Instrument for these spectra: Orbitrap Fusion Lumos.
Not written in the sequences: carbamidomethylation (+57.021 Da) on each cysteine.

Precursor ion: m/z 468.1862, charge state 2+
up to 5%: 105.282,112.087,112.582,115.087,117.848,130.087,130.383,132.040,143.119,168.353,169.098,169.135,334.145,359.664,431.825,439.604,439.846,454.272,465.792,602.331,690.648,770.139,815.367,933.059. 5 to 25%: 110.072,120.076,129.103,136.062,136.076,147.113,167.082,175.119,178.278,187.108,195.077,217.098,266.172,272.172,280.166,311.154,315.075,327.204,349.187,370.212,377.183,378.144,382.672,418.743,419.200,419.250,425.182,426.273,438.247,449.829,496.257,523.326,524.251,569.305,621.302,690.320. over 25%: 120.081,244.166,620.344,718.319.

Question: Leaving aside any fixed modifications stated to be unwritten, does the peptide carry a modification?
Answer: Yes, record phosphorylation on S2 and phosphorylation on T5.

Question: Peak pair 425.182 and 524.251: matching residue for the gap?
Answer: The observed gap, 99.069, agrees with the residue mass of valine (V), 99.068.

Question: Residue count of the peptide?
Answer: 7 residues long.

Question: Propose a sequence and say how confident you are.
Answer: FS(+79.97)PVT(+79.97)PK
Conf.: almost certain, 99%

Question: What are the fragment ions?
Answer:
147.113 → y1
244.166 → y2
425.182 → y3
524.251 → y4
621.302 → y5
311.154 → y5++
315.075 → b2
129.103 → y1-H2O
130.087 → y1-NH3
327.204 → y3-H3PO4
426.273 → y4-H3PO4
523.326 → y5-H3PO4
690.320 → y6-H3PO4
217.098 → b2-H3PO4
419.200 → parent-H3PO4++
378.144 → internal-PVT(+79.97)
120.081 → immonium F

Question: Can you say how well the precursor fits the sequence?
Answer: m/z calculated: 468.1874. Resulting error: -2.6 ppm.

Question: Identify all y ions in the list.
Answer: y1, y2, y3, y4 and y5.